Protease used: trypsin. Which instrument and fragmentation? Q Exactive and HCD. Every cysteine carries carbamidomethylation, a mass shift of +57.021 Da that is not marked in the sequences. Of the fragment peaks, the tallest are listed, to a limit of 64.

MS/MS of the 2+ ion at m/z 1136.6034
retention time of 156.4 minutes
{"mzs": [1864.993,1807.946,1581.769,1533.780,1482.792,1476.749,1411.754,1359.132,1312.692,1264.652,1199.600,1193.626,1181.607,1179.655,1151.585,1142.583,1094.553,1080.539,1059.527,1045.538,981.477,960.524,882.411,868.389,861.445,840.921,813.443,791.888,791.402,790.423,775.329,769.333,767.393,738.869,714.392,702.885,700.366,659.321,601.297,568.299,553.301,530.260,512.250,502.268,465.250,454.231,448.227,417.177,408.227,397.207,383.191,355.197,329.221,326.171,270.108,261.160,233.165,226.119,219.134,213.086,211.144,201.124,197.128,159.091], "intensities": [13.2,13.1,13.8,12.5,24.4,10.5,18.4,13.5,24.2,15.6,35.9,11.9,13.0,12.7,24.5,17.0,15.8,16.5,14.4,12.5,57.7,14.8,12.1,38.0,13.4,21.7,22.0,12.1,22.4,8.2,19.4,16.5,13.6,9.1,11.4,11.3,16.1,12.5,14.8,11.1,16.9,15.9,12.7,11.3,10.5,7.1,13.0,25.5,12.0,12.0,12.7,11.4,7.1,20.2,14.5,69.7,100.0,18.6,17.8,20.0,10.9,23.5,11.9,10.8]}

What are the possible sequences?
FIFGPDLAVLGPHESFNVLSL, almost certain, 99%

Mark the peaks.
201.12 → y2-H2O+
219.13 → y2+
233.17 → a2+
261.16 → b2+
270.11 → int GPD
326.17 → int PDL
383.19 → int GPDL
397.21 → int PDLA
408.23 → b3+
417.18 → int FGPD
465.25 → b4+
659.32 → b6-H2O+
790.42 → b7+
861.45 → b8+
960.52 → b9+
1045.54 → y9+
1142.58 → y10+
1181.61 → y11-H2O+
1199.60 → y11+
1312.69 → y12+
1411.75 → y13+
1482.79 → y14+
1807.95 → y17+
1864.99 → y18+

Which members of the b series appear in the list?
b2, b3, b4, b7, b8 and b9.